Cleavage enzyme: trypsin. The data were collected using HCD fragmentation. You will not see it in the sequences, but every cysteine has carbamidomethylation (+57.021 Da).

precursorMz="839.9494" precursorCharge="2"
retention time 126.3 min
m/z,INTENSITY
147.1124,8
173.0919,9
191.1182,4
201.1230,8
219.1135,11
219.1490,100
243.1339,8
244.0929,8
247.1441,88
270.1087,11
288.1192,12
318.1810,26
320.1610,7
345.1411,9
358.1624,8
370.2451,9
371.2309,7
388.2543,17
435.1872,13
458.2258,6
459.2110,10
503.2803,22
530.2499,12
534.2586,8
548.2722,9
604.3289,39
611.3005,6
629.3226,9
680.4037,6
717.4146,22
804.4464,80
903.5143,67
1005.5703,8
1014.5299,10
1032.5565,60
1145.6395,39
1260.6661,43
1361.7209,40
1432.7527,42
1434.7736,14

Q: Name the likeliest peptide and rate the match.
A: VFATDLEVSLTDQIK 99%

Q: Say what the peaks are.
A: 147.1124 -> y1, 388.2543 -> y3, 503.2803 -> y4, 604.3289 -> y5, 717.4146 -> y6, 804.4464 -> y7, 903.5143 -> y8, 1032.5565 -> y9, 1145.6395 -> y10, 1260.6661 -> y11, 1361.7209 -> y12, 1432.7527 -> y13, 247.1441 -> b2, 318.1810 -> b3, 534.2586 -> b5, 370.2451 -> y3-H2O, 371.2309 -> y3-NH3, 629.3226 -> b6-H2O, 219.1490 -> a2, 173.0919 -> int. AT, 191.1182 -> int. FA-CO, 201.1230 -> int. SL, 219.1135 -> int. FA, 243.1339 -> int. LE, 244.0929 -> int. DQ, 270.1087 -> int. ATD-H2O, 288.1192 -> int. ATD, 320.1610 -> int. FAT, 345.1411 -> int. TDQ, 358.1624 -> int. DLE, 435.1872 -> int. FATD, 458.2258 -> int. LTDQ, 459.2110 -> int. TDLE

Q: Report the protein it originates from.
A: Beta sliding clamp (AZI86_06630, A0A150WQV9, Bdellovibrio bacteriovorus), residues 44 to 58 (shared; other genes: 1).

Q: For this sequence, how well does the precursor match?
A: Error +1.0 ppm vs. calculated m/z 839.9485.